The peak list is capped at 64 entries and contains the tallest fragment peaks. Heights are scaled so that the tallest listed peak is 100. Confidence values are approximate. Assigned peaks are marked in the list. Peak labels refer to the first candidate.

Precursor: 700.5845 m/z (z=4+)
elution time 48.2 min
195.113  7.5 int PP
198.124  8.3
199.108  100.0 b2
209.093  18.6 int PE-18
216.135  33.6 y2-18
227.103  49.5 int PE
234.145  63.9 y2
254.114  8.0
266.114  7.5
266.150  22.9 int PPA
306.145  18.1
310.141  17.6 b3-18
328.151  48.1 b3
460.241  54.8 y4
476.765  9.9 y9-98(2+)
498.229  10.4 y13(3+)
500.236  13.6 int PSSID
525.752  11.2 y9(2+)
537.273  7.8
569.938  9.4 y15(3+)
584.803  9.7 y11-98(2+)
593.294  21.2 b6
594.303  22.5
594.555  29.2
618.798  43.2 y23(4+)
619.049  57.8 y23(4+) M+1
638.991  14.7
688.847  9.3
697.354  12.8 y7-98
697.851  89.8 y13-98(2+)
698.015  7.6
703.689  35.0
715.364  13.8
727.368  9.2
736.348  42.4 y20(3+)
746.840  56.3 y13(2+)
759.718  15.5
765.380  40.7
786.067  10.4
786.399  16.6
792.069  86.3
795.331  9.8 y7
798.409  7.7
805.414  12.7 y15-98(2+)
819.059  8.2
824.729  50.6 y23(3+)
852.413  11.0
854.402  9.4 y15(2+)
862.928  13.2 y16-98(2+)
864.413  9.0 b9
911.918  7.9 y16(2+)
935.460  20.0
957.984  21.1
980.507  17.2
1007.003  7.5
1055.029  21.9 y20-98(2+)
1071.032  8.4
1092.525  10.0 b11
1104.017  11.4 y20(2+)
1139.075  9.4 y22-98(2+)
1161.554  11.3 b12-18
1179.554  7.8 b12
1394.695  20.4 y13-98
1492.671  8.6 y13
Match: TPEPPAPSSIDSKPESEVRPAS[Phospho]PESK (prob. 90%)
Chemical formula: C116H188N31O47P
Theoretical neutral mass: 2798.3011 Da
Mass error: +2.8 ppm
Matched intensity: 69%
Bond coverage: 12 of 25
Neutral mass: 2798.309 Da
Order taken from the database: T1-P2, P4-A6, P7-S9, P14-E17, V18-R19, P20-S22, P23-E24, S25-K26

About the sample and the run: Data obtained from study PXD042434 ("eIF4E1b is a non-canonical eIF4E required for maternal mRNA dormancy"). This sample is of Danio rerio origin. Protein cleavage by trypsin. Fragmentation method: HCD.